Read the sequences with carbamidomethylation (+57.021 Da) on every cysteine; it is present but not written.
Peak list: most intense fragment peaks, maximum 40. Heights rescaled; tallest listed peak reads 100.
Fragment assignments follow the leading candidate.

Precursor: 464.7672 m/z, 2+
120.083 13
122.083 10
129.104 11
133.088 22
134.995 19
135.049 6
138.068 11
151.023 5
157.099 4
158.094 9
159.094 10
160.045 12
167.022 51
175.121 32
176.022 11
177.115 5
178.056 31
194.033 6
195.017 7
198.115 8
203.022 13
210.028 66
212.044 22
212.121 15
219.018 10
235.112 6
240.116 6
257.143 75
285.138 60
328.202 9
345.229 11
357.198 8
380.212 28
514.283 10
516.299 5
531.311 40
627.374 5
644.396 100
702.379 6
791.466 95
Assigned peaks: 120.083 immonium F, 158.094 y1-NH3, 159.094 immonium W, 175.121 y1, 257.143 a2, 285.138 b2, 328.202 y3-NH3, 345.229 y3, 357.198 int. LWG, 380.212 b3-H2O, 514.283 y4-NH3, 531.311 y4, 627.374 y5-NH3, 644.396 y5, 791.466 y6
Peptide: HFLWGLR
Posterior probability: 0.90
Modifications: none
Monoisotopic mass: 927.5079 Da
Precursor error: +12.8 ppm
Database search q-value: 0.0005
Species: Mus musculus

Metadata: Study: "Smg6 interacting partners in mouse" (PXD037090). In terms of species, the sample is from Mus musculus. The protease used was trypsin. MS2 spectra: HCD, acquired on LTQ Orbitrap Elite.